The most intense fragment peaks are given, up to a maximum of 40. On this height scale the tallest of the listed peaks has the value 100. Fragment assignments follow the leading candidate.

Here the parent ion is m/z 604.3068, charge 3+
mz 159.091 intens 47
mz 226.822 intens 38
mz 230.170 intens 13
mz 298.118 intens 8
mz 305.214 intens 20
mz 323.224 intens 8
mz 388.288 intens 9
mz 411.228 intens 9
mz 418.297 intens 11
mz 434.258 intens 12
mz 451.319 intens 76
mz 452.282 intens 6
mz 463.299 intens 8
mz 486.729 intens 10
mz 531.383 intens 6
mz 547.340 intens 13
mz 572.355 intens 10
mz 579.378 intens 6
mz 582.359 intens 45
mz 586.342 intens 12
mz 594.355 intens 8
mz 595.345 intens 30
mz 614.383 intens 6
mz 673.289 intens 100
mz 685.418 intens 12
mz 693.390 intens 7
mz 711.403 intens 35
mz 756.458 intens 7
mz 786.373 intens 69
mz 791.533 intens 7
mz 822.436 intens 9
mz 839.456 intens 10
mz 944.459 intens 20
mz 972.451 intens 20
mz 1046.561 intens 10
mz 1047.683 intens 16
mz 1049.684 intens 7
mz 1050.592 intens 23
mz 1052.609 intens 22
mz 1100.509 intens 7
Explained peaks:
159.091,imm. W
305.214,tag ion
411.228,y4-18^2
451.319,y1
486.729,b8^2
582.359,y2
673.289,b6
693.390,y3-18
711.403,y3
786.373,b7
822.436,y4-17
839.456,y4
944.459,a8
972.451,b8
1100.509,b9
Match: TREGNDLWQEMK(+304.21) (99%)
Formula: C71[13C]7H124N20[15N]2O25S
Calculated mass: 1809.9004 Da
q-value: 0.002
Protein's organism: Bdellovibrio bacteriovorus
Observed mass: 1809.899 Da

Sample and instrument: Proteolytic enzyme: trypsin. Spectra from Orbitrap Fusion Lumos.